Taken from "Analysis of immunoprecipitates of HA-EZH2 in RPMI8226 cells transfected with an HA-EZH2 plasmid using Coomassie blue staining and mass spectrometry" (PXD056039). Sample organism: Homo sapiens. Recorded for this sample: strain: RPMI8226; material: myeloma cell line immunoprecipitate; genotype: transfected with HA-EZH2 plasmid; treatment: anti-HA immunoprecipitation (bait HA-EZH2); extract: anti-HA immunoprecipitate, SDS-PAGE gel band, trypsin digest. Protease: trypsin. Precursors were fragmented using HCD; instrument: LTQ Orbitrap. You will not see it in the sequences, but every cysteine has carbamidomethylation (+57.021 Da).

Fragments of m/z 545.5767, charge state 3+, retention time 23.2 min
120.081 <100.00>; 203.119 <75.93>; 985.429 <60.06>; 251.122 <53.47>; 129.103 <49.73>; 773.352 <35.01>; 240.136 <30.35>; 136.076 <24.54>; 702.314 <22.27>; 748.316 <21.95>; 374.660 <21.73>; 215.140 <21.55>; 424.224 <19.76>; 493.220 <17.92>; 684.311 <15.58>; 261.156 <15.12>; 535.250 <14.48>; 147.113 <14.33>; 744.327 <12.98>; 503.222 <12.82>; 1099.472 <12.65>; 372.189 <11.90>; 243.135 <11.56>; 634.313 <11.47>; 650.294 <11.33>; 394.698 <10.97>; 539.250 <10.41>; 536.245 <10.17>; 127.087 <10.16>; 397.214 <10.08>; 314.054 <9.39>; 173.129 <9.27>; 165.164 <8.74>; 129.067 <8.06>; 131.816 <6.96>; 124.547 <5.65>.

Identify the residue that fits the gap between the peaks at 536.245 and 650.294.
They sit 114.049 apart, and that matches asparagine (N) (residue mass 114.043).

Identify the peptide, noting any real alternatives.
- FMEKNPDAYDYNK 99%

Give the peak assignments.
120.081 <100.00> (imm. F); 203.119 <75.93> (n/a); 985.429 <60.06> (y8); 251.122 <53.47> (a2); 129.103 <49.73> (y1-18); 773.352 <35.01> (y6); 240.136 <30.35> (n/a); 136.076 <24.54> (imm. Y); 702.314 <22.27> (y5); 748.316 <21.95> (n/a); 374.660 <21.73> (n/a); 215.140 <21.55> (n/a); 424.224 <19.76> (y3); 493.220 <17.92> (y8^2+); 684.311 <15.58> (y5-18); 261.156 <15.12> (y2); 535.250 <14.48> (n/a); 147.113 <14.33> (y1); 744.327 <12.98> (y12^2+); 503.222 <12.82> (n/a); 1099.472 <12.65> (y9); 372.189 <11.90> (int EKN); 243.135 <11.56> (n/a); 634.313 <11.47> (n/a); 650.294 <11.33> (b5); 394.698 <10.97> (n/a); 539.250 <10.41> (y4); 536.245 <10.17> (b4); 127.087 <10.16> (n/a); 397.214 <10.08> (n/a); 314.054 <9.39> (n/a); 173.129 <9.27> (n/a); 165.164 <8.74> (n/a); 129.067 <8.06> (n/a); 131.816 <6.96> (n/a); 124.547 <5.65> (n/a).

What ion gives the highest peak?
m/z 120.081 is imm. F: the immonium ion of phenylalanine.